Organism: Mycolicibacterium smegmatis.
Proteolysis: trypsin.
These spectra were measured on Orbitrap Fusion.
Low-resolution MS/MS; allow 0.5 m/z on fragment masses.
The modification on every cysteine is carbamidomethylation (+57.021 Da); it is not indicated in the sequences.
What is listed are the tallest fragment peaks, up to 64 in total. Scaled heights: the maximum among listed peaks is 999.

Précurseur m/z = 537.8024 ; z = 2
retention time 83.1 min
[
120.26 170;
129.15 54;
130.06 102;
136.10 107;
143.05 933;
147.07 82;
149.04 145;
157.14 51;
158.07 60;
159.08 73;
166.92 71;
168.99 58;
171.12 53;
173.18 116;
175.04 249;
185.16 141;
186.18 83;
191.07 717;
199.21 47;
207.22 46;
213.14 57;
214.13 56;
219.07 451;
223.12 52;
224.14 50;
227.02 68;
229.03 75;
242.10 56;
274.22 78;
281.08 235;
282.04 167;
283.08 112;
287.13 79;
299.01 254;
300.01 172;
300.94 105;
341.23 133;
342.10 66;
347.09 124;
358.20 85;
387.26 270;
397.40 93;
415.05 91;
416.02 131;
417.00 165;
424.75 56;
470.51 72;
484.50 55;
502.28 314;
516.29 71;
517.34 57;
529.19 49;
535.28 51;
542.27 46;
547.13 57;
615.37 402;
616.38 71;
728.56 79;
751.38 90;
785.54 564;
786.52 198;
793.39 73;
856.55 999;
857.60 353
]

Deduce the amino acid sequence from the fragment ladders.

The precursor ion (m/z 537.8024, charge 2+) has a neutral mass of 1073.590 Da.

y series | from C-terminus | start H2O + H+ (19.018):
y1 175.04: +156.02 = R
y2 274.22: +99.18 = V
y3 387.26: +113.04 = L/I
y4 502.28: +115.02 = D
y5 615.37: +113.09 = L/I
y6 728.56: +113.19 = L/I
y7 785.54: +56.98 = G
y8 856.55: +71.01 = A
From the final y ion to the full peptide (MH+): 218.05 = a gap consistent with A + F, or A + M(+15.99), or M + S

b series, reading in from the N-terminus, initial value a proton (1.007):
b2 219.07: +218.06 = a gap consistent with A + F, or A + M(+15.99), or M + S
b 347.09: +128.02 = a gap consistent with K/Q, or A + G

Together the steps give <gap 218.06>AGLLDLVR, with each open stretch written as its mass. Any L could be I.

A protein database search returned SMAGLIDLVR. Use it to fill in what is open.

The gap of 218.06 is SM, calculated 218.073.
Whole peptide: calculated 1073.590 Da, measured 1073.590.

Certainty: firm, 99%
Labelled peaks: 157.14 -> y(1)-H2O, 158.07 -> y(1)-NH3, 175.04 -> y(1), 191.07 -> a(2), 219.07 -> b(2), 274.22 -> y(2), 347.09 -> b(4), 387.26 -> y(3), 502.28 -> y(4), 615.37 -> y(5), 616.38 -> y(5) 13C, 728.56 -> y(6), 785.54 -> y(7), 786.52 -> y(7) 13C, 856.55 -> y(8), 857.60 -> y(8) 13C